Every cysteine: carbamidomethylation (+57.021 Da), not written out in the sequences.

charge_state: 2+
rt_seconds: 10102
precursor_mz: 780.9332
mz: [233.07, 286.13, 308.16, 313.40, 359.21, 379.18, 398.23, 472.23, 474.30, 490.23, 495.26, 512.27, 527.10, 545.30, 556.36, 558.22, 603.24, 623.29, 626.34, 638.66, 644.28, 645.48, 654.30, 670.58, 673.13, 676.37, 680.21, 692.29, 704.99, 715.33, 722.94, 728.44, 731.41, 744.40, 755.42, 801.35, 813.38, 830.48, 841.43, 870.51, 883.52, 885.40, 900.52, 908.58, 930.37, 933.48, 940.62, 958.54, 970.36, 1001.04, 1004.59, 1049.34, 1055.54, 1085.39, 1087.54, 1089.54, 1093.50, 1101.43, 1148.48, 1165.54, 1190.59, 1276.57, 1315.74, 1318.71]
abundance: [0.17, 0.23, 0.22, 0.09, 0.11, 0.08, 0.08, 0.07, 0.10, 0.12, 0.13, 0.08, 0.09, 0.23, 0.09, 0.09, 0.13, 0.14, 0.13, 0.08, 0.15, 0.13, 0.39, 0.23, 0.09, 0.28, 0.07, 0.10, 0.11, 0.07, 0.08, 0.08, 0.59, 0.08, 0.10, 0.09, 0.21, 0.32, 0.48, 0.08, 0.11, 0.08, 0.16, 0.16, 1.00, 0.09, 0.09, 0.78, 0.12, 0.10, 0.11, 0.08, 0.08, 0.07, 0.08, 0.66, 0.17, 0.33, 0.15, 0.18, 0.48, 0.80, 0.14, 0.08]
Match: LMNIMGAVSVADIVK, probability 99%
Modifications: none
Chemical formula: C68H121N17O20S2
Theoretical neutral mass: 1559.8415 Da
Matched intensity: 31%
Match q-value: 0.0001
Source protein: CCT-beta (CGC20_32745, A0A3S7X0N9)
Protein's organism: Leishmania donovani
Neutral mass: 1559.852 Da
Residues whose order the peaks leave open: L1-I4, G6-A7, D12-I13, V14-K15
Peak identities: 359.21 (y3 or b3), 472.23 (b4), 474.30 (y4), 545.30 (y5), 603.24 (b5), 626.34 (y6-H2O), 644.28 (y6), 715.33 (y14-H2O++), 731.41 (y7), 813.38 (b8-NH3), 830.48 (y8), 883.52 (y9-H2O), 958.54 (y10), 1087.54 (b11), 1089.54 (y11), 1315.74 (b13)

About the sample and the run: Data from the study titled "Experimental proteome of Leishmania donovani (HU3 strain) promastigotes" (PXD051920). Sample origin: Leishmania donovani. The sample: strain: HU3; material: promastigote cells; time: mid-logarithmic growth phase; medium: RPMI with 10% fetal bovine serum and hemin. Digestion: trypsin. The measurements were made on LTQ Orbitrap Velos. Fragments were measured at unit resolution, so match them within 0.5 m/z.